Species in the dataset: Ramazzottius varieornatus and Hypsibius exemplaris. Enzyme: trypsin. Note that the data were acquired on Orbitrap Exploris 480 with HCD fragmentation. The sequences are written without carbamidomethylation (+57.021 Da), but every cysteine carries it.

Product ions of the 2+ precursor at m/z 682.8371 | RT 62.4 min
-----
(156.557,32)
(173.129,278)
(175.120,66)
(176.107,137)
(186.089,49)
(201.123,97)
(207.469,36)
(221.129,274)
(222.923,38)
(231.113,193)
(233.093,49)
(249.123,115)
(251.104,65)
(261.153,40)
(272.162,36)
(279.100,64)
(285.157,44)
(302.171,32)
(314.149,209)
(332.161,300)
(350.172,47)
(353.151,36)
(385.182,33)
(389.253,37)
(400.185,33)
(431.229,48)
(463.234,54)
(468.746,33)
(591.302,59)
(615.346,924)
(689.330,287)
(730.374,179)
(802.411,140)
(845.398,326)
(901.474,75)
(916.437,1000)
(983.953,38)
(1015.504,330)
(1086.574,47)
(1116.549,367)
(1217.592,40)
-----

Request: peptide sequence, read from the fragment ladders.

The neutral mass of the precursor (m/z 682.8371, 2+) is 1363.660 Da.

We read the y series from the C-terminus, starting from water plus a proton (19.018):
y1 175.120: +156.102 = R
y3 389.253: +214.133 = a gap (could be L/I + T, in either order)
y5 615.346: +226.093 = a gap (could be E + P, in either order)
y6 730.374: +115.028 = D
y7 845.398: +115.024 = D
y8 916.437: +71.039 = A
y9 1015.504: +99.067 = V
y10 1116.549: +101.045 = T
y11 1217.592: +101.043 = T
MH+ exceeds the last y ion by 147.07, corresponding to F

b-ion ladder, read starting at the N-terminus, from a single proton (1.007):
b2 249.123: +248.116 = a gap (could be F + T, in either order)
b3 350.172: +101.049 = T

These steps get as far as FTTVADD[226.093 Da][214.133 Da]R, leaving the gaps open.

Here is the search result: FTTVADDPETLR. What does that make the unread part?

- PE: calculated 226.095, observed 226.093
- TL: calculated 214.132, observed 214.133
Whole peptide: calculated 1363.662 Da, measured 1363.660.

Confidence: 99%
Ion assignments: y1 = 175.120; y3 = 389.253; y5 = 615.346; y6 = 730.374; y7 = 845.398; y8 = 916.437; y9 = 1015.504; y10 = 1116.549; y11 = 1217.592; b2 = 249.123; b3 = 350.172; b2-H2O = 231.113; b3-H2O = 332.161; b4-H2O = 431.229; a2 = 221.129; internal TV-CO = 173.129; internal TV = 201.123; internal TVA = 272.162; internal TTV = 302.171